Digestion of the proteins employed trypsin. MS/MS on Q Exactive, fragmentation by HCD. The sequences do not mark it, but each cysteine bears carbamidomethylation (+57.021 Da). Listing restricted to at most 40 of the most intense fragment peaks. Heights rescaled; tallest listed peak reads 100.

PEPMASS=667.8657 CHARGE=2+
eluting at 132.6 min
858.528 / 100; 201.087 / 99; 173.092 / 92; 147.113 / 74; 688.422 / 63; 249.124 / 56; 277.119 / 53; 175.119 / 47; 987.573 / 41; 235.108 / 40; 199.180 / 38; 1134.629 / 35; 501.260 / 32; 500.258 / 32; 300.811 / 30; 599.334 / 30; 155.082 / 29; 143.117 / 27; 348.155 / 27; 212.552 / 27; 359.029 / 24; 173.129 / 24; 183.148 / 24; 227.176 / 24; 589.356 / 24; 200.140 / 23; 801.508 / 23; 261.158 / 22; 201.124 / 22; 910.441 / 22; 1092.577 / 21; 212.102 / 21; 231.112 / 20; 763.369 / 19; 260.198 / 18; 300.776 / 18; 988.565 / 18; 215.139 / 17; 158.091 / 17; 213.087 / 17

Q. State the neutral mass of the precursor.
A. Result 1333.717 Da; calc: (m/z − 1.00728) × 2.

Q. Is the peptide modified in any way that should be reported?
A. Nope.

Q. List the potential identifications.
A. EAFWLGTLKNR
Match probability: 99%

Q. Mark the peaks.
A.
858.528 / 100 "?"; 201.087 / 99 "b2"; 173.092 / 92 "a2"; 147.113 / 74 "?"; 688.422 / 63 "?"; 249.124 / 56 "?"; 277.119 / 53 "?"; 175.119 / 47 "y1"; 987.573 / 41 "y8"; 235.108 / 40 "?"; 199.180 / 38 "?"; 1134.629 / 35 "?"; 501.260 / 32 "?"; 500.258 / 32 "?"; 300.811 / 30 "?"; 599.334 / 30 "?"; 155.082 / 29 "?"; 143.117 / 27 "?"; 348.155 / 27 "b3"; 212.552 / 27 "?"; 359.029 / 24 "?"; 173.129 / 24 "?"; 183.148 / 24 "?"; 227.176 / 24 "?"; 589.356 / 24 "?"; 200.140 / 23 "?"; 801.508 / 23 "?"; 261.158 / 22 "?"; 201.124 / 22 "?"; 910.441 / 22 "?"; 1092.577 / 21 "?"; 212.102 / 21 "?"; 231.112 / 20 "?"; 763.369 / 19 "?"; 260.198 / 18 "?"; 300.776 / 18 "?"; 988.565 / 18 "?"; 215.139 / 17 "?"; 158.091 / 17 "y1-NH3"; 213.087 / 17 "?"